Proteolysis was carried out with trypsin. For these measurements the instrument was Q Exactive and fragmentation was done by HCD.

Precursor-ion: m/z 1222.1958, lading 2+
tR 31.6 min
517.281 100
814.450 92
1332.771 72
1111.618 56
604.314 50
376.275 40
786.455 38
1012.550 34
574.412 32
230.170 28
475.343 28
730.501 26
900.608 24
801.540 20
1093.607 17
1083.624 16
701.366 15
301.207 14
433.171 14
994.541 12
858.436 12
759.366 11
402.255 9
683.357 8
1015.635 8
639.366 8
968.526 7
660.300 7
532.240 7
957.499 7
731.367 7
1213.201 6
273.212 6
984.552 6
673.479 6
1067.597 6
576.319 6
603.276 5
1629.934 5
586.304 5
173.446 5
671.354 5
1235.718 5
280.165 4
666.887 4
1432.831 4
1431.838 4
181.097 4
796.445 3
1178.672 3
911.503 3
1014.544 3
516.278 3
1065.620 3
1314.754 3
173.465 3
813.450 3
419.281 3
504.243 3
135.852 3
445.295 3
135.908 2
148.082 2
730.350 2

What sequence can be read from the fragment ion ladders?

Since the precursor at m/z 1222.1958 has charge 2+, its neutral mass is 2442.377 Da.

y series, reading in from the C-terminus, initial value water plus a proton (19.018):
y1 376.275: +357.257 = K(+229.16)
y2 475.343: +99.068 = V
y3 574.412: +99.069 = V
y4 673.479: +99.067 = V
y5 730.501: +57.022 = G
y6 801.540: +71.039 = A
y7 900.608: +99.068 = V
y8 1015.635: +115.027 = D
y10 1235.718: +220.083 = maybe G + Y; order not shown
y11 1332.771: +97.053 = P
y12 1431.838: +99.067 = V
y14 1629.934: +198.096 = maybe P + T; order not shown
Whole peptide (MH+) minus the last y ion: 813.45 = an unresolved gap

b series | from N-terminus | start H+ (1.007):
b1 301.207: +300.200 = A with the terminal +229.16
b2 402.255: +101.048 = T
b3 517.281: +115.026 = D
b4 604.314: +87.033 = S
b5 701.366: +97.052 = P
b6 814.450: +113.084 = L/I
b7 911.503: +97.053 = P
b8 1012.550: +101.047 = T
b9 1111.618: +99.068 = V

That gives (tmt)-ATDSPLPTVP[220.083 Da]DVAGVVVK(tmt); these steps do not settle the rest. Mass does not tell L from I, so L stands for either.

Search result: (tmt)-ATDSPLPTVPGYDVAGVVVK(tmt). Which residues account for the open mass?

220.083: GY, 220.085 by calculation
Calculated mass 2442.378 Da; observed 2442.377 Da.

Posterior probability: 0.99
Assignments: {"whole tag": 230.170, "a1": 273.212, "b1": 301.207, "y1": 376.275, "b2": 402.255, "int(PGYD)": 433.171, "y2": 475.343, "b3": 517.281, "int(PGYDV)": 532.240, "y3": 574.412, "a4": 576.319, "b4-H2O": 586.304, "int(PGYDVA)": 603.276, "b4": 604.314, "y11^2+": 666.887, "y4": 673.479, "b5-H2O": 683.357, "b5": 701.366, "y5": 730.501, "a6": 786.455, "b6-H2O": 796.445, "y6": 801.540, "b6": 814.450, "y7": 900.608, "b7": 911.503, "a8": 984.552, "b8-H2O": 994.541, "b8": 1012.550, "y8": 1015.635, "a9": 1083.624, "b9-H2O": 1093.607, "b9": 1111.618, "y10": 1235.718, "y11-H2O": 1314.754, "y11": 1332.771, "y12": 1431.838, "y12 13C": 1432.831, "y14": 1629.934}